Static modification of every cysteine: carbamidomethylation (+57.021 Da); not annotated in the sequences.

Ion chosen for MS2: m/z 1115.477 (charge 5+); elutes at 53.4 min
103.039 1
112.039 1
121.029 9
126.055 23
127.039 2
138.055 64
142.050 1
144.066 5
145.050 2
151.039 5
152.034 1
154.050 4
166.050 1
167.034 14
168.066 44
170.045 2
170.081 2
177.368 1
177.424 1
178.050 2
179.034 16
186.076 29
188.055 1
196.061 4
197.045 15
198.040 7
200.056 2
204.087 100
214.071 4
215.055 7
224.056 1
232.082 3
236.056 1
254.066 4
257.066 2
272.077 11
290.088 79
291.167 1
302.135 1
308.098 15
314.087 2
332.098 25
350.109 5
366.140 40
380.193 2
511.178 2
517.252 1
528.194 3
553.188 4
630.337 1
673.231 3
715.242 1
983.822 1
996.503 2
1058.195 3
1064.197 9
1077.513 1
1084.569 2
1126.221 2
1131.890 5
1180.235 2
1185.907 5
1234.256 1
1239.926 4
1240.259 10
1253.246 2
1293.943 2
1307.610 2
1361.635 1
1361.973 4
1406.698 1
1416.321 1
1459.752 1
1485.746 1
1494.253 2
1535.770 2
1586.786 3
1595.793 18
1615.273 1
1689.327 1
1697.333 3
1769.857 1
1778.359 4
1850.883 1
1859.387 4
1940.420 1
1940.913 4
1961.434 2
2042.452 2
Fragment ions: 291.17 [y3 +GSK] | 1084.57 [y9] | 1459.75 [y12 +FLD] | 380.19 [b3 +ELH] | 517.25 [b4 +H] | 630.34 [b5 +L] | 138.06 [HexNAc fragment] | 144.07 [HexNAc fragment] | 168.07 [HexNAc-2H2O] | 186.08 [HexNAc-H2O] | 204.09 [HexNAc] | 290.09 [NeuGc-H2O] | 308.10 [NeuGc] | 366.14 [HexHexNAc] | 528.19 [Hex2HexNAc] | 996.50 [Y0^3] | 1064.20 [Y1^3] | 1131.89 [Y2^3] | 1185.91 [Y3^3] | 1239.93 [Y4^3] | 1293.94 [Y5^3] | 1494.25 [Y0^2] | 1595.79 [Y1^2] | 1697.33 [Y2^2] | 1778.36 [Y3^2] | 1859.39 [Y4^2] | 1940.42 [Y5^2] | 1240.26 [Y4^3 M+1] | 1940.91 [Y5^2 M+1]
What it could be:
- ELHHLQEQNVSNVFLDKEEFFIGSK plus an N-glycan near 2586 Da; its composition is open 0.90

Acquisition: Species of origin: Mus musculus. The digest was prepared with trypsin. Method used for fragmentation: HCD.